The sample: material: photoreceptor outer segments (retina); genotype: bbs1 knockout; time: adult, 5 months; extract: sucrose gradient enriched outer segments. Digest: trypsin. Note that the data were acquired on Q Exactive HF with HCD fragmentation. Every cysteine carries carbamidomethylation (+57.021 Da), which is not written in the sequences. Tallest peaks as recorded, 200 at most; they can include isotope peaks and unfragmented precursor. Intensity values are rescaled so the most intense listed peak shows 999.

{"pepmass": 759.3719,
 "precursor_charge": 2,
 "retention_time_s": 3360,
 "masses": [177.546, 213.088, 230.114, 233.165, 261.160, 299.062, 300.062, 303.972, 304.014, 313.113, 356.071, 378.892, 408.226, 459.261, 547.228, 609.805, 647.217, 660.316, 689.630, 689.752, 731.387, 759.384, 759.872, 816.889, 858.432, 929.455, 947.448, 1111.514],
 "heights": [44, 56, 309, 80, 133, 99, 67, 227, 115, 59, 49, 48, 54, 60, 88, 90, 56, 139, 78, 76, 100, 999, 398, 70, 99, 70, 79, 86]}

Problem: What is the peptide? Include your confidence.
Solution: {"(-17.03)-QSNPHISTVYFNK": "99%"}

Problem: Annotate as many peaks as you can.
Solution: 660.316: b6; 261.160: y2; 858.432: y7; 547.228: b5; 947.448: b9; 929.455: b9-H2O; 313.113: b3; 408.226: y3

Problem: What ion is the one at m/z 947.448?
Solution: That peak, m/z 947.448, is b9: the first 9 residues (QSNPHISTV), charge 1+.

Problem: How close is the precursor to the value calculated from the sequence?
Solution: The deviation from the calculated m/z of 759.3728 is -1.2 ppm.